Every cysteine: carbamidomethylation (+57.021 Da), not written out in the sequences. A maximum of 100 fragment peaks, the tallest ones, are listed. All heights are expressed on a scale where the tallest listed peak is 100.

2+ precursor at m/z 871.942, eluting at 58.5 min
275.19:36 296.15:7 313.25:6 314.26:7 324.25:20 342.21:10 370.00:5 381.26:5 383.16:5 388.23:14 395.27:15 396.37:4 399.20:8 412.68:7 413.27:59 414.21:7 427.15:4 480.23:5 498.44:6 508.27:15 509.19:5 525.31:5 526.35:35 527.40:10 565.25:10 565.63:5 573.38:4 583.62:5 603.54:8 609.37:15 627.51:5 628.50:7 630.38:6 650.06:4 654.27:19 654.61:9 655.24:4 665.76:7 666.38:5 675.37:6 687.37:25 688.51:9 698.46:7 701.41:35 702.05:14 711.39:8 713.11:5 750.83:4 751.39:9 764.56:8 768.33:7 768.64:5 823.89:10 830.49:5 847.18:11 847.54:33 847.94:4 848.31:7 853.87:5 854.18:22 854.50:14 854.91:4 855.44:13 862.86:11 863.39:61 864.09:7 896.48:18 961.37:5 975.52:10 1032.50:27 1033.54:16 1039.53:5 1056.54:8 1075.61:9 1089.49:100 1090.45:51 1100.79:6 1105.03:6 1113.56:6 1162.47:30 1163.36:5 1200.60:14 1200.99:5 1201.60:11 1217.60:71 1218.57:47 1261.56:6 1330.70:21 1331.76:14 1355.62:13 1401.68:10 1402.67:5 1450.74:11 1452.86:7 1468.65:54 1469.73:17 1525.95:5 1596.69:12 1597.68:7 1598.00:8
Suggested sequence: EIVAIQGGQCGNQIGAK - 0.99
Chemical formula: C72H123N23O25S
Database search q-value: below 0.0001
Neutral mass: 1741.869 Da
Peak labels: 1089.49 y(11), 1217.60 y(12), 863.39 prec-H2O 2+, 413.27 b(4), 1468.65 b(14), 1090.45 y(11) isotope, 1218.57 y(12) isotope, 275.19 y(3), 701.41 y(14) 2+, 526.35 b(5), 847.54 y(8), 1032.50 y(10), 687.37 y(7), 1330.70 y(13), 324.25 b(3)-H2O, 654.27 b(6), 896.48 b(9), 1469.73 b(14) isotope, 1033.54 y(10) isotope, 609.37 y(12) 2+, 395.27 b(4)-H2O, 508.27 b(5)-H2O, 388.23 y(4), 1200.60 y(12)-NH3, 1331.76 y(13) isotope, 1355.62 b(13), 1596.69 b(16), 1450.74 b(14)-H2O, 975.52 y(9), 342.21 b(3), 1401.68 y(14), 527.40 b(5) isotope, 688.51 y(7) isotope, 751.39 b(8)-NH3, 711.39 b(7), 1056.54 b(10), 1597.68 b(16) isotope, 414.21 b(4) isotope, 768.33 b(8), 314.26 a(3), 630.38 y(6), 1113.56 b(11), 830.49 y(8)-NH3, 1402.67 y(14) isotope, 1039.53 b(10)-NH3, 509.19 b(5)-H2O isotope, 396.37 b(4)-H2O isotope

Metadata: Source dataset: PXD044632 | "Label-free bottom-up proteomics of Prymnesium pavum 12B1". Derived from Prymnesium parvum. The sample: strain: 12B1; material: lyophilized cell pellet; extract: tryptic peptides (urea/SDS lysate). Proteolytic enzyme: trypsin. MS/MS on Orbitrap Fusion, fragmentation by CID. Fragments were measured at unit resolution, so match them within 0.5 m/z.